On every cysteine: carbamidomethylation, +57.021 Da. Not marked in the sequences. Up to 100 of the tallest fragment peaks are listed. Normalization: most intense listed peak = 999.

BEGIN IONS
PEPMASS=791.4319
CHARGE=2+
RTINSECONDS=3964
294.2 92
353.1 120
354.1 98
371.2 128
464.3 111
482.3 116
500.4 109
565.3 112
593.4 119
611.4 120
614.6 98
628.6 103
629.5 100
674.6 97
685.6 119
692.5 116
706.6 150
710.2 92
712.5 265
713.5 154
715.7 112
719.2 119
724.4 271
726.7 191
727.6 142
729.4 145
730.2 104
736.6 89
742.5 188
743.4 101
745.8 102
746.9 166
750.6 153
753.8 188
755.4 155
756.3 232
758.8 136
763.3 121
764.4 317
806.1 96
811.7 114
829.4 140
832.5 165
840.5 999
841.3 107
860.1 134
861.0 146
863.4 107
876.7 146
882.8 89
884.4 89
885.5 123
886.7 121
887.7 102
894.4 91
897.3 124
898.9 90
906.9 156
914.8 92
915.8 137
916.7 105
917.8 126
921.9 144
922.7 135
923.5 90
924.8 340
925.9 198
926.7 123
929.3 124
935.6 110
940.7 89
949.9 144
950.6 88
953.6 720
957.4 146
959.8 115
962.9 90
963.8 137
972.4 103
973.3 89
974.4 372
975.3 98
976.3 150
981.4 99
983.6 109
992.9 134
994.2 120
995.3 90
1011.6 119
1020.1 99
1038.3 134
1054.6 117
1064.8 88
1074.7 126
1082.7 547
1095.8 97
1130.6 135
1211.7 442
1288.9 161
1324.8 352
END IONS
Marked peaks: 294.2 [y2] | 464.3 [y4] | 565.3 [y5] | 712.5 [y6] | 840.5 [y8] | 953.6 [y9] | 1082.7 [y10] | 1211.7 [y11] | 1324.8 [y12] | 371.2 [b3] | 500.4 [b4] | 742.5 [b6] | 935.6 [y9-H2O] | 482.3 [b4-H2O] | 611.4 [b5-H2O] | 724.4 [b6-H2O] | 713.5 [y6 M+1] | 743.4 [b6 M+1]
Rank 1: EKLEELGAFTAVFK (99%)
Mods: none; Calculated monoisotopic mass: 1580.8450 Da; Measured neutral mass: 1580.849 Da

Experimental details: Digestion of the proteins employed trypsin. Fragment masses are of low resolution, good to about 0.5 m/z.